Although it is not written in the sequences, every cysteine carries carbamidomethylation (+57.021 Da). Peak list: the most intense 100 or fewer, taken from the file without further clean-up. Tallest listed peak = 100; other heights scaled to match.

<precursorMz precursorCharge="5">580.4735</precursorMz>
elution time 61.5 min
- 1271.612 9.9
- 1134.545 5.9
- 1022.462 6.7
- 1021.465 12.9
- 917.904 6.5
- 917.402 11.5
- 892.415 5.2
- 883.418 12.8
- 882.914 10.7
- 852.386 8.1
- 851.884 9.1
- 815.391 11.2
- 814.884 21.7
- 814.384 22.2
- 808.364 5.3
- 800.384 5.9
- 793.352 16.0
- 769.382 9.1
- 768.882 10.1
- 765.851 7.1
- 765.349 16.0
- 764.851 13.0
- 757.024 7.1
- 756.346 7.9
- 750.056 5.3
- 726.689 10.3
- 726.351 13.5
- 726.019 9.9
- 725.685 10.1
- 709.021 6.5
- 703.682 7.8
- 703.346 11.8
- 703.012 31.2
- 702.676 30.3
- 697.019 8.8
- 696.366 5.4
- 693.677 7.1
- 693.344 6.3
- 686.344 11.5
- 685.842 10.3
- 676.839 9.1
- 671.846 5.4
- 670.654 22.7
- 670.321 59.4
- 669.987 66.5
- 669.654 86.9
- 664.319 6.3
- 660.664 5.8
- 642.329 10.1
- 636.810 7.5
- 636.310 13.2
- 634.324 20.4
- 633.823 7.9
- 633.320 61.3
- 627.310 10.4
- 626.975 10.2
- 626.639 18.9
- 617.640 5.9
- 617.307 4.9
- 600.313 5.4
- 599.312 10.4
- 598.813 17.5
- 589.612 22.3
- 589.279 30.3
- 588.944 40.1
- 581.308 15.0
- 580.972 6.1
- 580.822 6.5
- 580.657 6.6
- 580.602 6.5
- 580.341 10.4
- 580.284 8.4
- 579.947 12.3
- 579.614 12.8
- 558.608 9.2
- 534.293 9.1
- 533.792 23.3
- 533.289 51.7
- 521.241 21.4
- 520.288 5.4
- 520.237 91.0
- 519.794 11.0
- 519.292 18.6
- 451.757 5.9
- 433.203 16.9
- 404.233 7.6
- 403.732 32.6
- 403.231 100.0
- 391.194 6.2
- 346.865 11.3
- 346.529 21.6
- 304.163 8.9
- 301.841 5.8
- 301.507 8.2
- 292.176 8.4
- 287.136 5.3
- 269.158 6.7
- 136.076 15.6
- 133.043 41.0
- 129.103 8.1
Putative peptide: RAHGRINPYMSSPCHIEVCLSERE
Conf.: 99%
Competing matches: -
Formula: C120H192N40O38S3
Error: -5.9 ppm
Explained intensity: 79%
Bond coverage: 15 of 23
Specificity: one end was not made by the enzyme
Order not shown by the fragments: R1-N7, P13-C14, R23-E24
Fragment matches: 133.04 imm. C(cam); 136.08 imm. Y; 269.16 b(7)^3+; 287.14 y(2)-NH3; 301.51 b(8)^3+; 301.84 b(8)^3+ isotope; 304.16 y(2); 403.23 b(7)^2+; 403.73 b(7)^2+ isotope; 404.23 b(7)^2+ 2nd isotope; 433.20 y(3); 451.76 b(8)^2+; 520.24 y(4); 521.24 y(4) isotope; 533.29 b(9)^2+; 533.79 b(9)^2+ isotope; 534.29 b(9)^2+ 2nd isotope; 588.94 b(15)^3+; 589.28 b(15)^3+ isotope; 589.61 b(15)^3+ 2nd isotope; 598.81 b(10)^2+; 599.31 b(10)^2+ isotope; 626.64 b(16)^3+; 626.98 b(16)^3+ isotope; 627.31 b(16)^3+ 2nd isotope; 633.32 y(5); 634.32 y(5) isotope; 636.31 y(10)^2+; 636.81 y(10)^2+ isotope; 642.33 b(11)^2+; 669.65 b(17)^3+; 669.99 b(17)^3+ isotope; 670.32 b(17)^3+ 2nd isotope; 670.65 b(17)^3+ 3rd isotope; 676.84 b(12)-H2O^2+; 685.84 b(12)^2+; 686.34 b(12)^2+ isotope; 702.68 b(18)^3+; 703.01 b(18)^3+ isotope; 703.35 b(18)^3+ 2nd isotope; 703.68 b(18)^3+ 3rd isotope; 764.85 y(12)^2+; 765.35 y(12)^2+ isotope; 765.85 y(12)^2+ 2nd isotope; 793.35 y(6); 808.36 y(13)^2+; 814.38 b(14)^2+; 814.88 b(14)^2+ isotope; 815.39 b(14)^2+ 2nd isotope; 851.88 y(14)^2+; 852.39 y(14)^2+ isotope; 882.91 b(15)^2+; 883.42 b(15)^2+ isotope; 892.42 y(7); 917.40 y(15)^2+; 917.90 y(15)^2+ isotope; 1021.47 y(8); 1022.46 y(8) isotope; 1134.55 y(9); 1271.61 y(10)

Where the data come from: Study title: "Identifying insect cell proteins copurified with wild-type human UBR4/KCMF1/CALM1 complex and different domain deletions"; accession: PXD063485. The biological source of the sample is Trichoplusia ni. Recorded for this sample: strain: High Five cells; material: purified recombinant human UBR4/KCMF1/CALM1 complex with copurified insect proteins; extract: HisTrap affinity and size-exclusion purification. Peptides were generated by digestion with Asp-N. These are HCD spectra acquired on Orbitrap Exploris 480.